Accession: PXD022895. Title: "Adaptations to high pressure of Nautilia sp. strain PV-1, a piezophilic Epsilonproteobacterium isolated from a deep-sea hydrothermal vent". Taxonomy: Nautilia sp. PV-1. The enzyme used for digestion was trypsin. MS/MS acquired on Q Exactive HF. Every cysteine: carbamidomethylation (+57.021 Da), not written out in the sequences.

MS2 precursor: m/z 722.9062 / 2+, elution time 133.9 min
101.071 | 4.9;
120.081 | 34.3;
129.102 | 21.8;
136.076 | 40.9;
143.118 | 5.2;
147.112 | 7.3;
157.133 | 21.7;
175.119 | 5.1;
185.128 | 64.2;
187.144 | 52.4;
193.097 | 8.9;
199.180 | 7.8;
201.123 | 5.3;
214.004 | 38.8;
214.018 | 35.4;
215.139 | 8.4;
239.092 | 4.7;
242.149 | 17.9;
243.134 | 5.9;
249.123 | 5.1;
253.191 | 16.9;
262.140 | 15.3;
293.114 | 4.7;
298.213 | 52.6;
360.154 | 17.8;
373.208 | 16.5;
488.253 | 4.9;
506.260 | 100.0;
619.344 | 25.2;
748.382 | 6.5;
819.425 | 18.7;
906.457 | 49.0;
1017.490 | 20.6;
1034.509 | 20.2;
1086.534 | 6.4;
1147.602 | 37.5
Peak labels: 101.071 is Q immonium; 120.081 is F immonium; 129.102 is y1-H2O; 147.112 is y1; 157.133 is a2; 185.128 is b2; 215.139 is int(EL-CO); 242.149 is int(LQ); 243.134 is int(EL); 262.140 is y2; 298.213 is b3; 360.154 is int(PFD); 488.253 is y4-H2O; 506.260 is y4; 619.344 is y5; 748.382 is y6; 819.425 is y7; 906.457 is y8; 1017.490 is y9-NH3; 1034.509 is y9; 1147.602 is y10
First choice: IALLQSAELPFDK - 99%
Mods: none
Chemical formula: C67H109N15O20
Monoisotopic mass: 1443.7973 Da
Mass error: +0.4 ppm
Explained intensity: 69%
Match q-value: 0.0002